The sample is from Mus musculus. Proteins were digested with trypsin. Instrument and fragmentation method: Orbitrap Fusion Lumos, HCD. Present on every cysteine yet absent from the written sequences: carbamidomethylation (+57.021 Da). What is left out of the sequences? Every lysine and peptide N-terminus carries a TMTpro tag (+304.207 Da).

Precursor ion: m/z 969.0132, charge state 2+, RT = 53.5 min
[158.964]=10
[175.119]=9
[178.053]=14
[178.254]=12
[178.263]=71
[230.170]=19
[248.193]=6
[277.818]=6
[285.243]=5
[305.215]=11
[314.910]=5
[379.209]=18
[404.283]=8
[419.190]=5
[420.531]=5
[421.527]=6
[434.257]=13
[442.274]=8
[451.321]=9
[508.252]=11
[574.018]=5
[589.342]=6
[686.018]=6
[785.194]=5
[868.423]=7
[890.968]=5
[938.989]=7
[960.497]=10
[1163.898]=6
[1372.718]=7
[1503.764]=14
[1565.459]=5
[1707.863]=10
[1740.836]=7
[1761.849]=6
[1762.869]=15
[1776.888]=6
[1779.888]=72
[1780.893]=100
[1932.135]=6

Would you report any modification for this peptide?
Negative.

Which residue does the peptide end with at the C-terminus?
R = arginine.

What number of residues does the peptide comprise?
Number of residues: 11.

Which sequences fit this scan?
EMATMKEEFGR (prob. 99%)

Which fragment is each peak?
y1 175.119, cleaved tag 305.215, y3 379.209, b1 434.257, y4 508.252, b5 868.423, prec-NH3++ 960.497, y9 1372.718, y10 1503.764